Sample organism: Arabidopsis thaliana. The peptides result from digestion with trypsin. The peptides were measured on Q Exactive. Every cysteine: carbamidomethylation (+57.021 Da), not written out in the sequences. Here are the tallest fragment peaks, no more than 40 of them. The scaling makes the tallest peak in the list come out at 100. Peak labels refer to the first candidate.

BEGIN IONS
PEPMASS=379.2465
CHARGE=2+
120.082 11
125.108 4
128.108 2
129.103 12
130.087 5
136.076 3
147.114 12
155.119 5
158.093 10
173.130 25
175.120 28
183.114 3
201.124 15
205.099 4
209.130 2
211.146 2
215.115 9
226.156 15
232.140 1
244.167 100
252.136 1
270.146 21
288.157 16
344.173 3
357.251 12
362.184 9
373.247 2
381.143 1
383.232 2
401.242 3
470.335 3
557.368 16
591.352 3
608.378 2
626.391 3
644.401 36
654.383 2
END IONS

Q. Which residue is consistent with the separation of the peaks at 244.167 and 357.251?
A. For a gap of 113.084, the match is leucine or isoleucine (L/I), with residue mass 113.084.

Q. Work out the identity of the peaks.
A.
147.114	y1 +K
244.167	y2 +P
357.251	y3 +L
470.335	y4 +L
557.368	y5 +S
644.401	y6 +S
201.124	b2 +LS
288.157	b3 +S
401.242	b4 +L
129.103	y1-18
130.087	y1-17
226.156	y2-18
626.391	y6-18
183.114	b2-18
270.146	b3-18
383.232	b4-18
173.130	a2
373.247	a4
211.146	int. LP

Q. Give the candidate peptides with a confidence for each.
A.
* LSSLLPK (secure, 99%)

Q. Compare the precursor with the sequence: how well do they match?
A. +5.2 ppm, based on a calculated m/z of 379.2445.

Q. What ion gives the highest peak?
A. m/z 244.167 represents y2, namely the last 2 residues (PK), charge 1+.

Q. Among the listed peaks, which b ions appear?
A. b2, b3 and b4.